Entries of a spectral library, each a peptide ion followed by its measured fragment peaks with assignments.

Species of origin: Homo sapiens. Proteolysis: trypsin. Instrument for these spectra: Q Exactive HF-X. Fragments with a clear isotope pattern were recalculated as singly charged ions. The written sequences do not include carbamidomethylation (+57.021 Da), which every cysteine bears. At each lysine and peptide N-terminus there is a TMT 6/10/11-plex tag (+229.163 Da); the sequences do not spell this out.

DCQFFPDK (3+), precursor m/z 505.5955
101.071|7 imm(Q)
102.055|8
110.071|56
120.081|64 imm(F)
136.076|13
158.093|6
173.150|5
175.119|16
175.156|7
176.160|7
188.160|5
201.124|5
213.715|5
226.119|4
230.170|100 cleaved tag
235.119|5
248.181|49
296.106|9
301.853|5
315.259|4
330.181|4
331.218|12
338.182|5
343.254|11
345.197|4 b1
350.760|5
367.229|15
376.276|76 y1
377.239|7
412.274|5
430.287|21
475.345|4
479.316|11
487.308|49
491.303|6 y2
494.281|18
498.213|19
499.344|5
522.255|11
544.365|12
588.356|13 y3
597.282|7
605.292|8 a3
609.356|11
613.356|5
627.403|7
633.287|13 b3
641.350|16
655.398|31
672.518|5
752.359|4
766.487|6
794.482|9
886.592|10
916.638|5
929.632|5
944.636|6
1047.654|7
1063.707|7
1091.702|6
1137.555|5
1187.660|4
1199.759|6
1246.699|12
Assignment confidence: probable, 95%

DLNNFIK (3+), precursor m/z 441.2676
103.054|2
110.071|14
120.081|77 imm(F)
136.076|3
175.119|3
187.144|4
188.160|1
200.070|1
203.118|5
206.642|2
212.067|3
213.653|2
213.660|1
214.134|1
214.146|1
217.097|1
230.170|23 cleaved tag
231.113|3
233.165|3
234.124|2
245.092|1
248.181|5
273.212|4
286.174|1
314.114|7
315.259|1
325.714|1
326.215|2
331.254|2
343.254|5
344.194|1
345.197|37 b1
359.250|2 y1-NH3
375.272|3
376.276|100 y1
386.260|1
427.288|1
430.286|9 a2
456.338|2
458.281|27 b2
475.308|3
488.357|2
489.360|54 y2
490.323|3
504.334|4
513.360|9
538.338|1
541.392|1
544.329|6 a3
560.397|1
572.324|42 b3
622.424|4
636.429|3 y3
641.346|5
650.419|3
658.373|18 a4
669.341|7 b4-NH3
685.364|1
686.368|42 b4
697.481|2
788.413|3
805.440|5 a5
816.409|2 b5-NH3
833.437|3 b5
Assignment confidence: confident, 99%

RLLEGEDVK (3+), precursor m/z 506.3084
102.055|13 imm(E)
110.071|19
120.081|3
136.076|5
175.119|5
187.071|3
187.108|3
188.160|3
193.639|4 b1²⁺
218.150|3
219.147|3
220.150|6
230.170|35 cleaved tag
236.184|3
248.181|14
292.726|3
319.218|3
329.239|3
358.229|4
369.244|5
376.276|44 y1
430.286|14
454.334|3
475.344|18 y2
482.329|11 b2-NH3
504.252|5
532.377|5
539.350|16
559.328|3
567.345|24
578.353|10
590.371|12 y3
592.328|4
595.413|9 b3-NH3
661.350|3
668.392|6
674.321|4
679.358|3
679.401|3
689.384|5
696.388|24
706.412|4
713.487|8 a4
724.456|5 b4-NH3
741.482|10 b4
776.435|7 y5
781.476|7 b5-NH3
798.503|3 b5
899.550|10 a6
927.545|7 b6
958.588|5
970.588|8
1025.546|4 b7-NH3
1042.573|58 b7
1141.640|3 b8
1158.652|11
1199.666|3
1202.652|3
1204.654|3
1287.748|4
1341.761|10
1359.784|50
1498.900|3
1516.909|100 prec
Assignment confidence: confident, 99%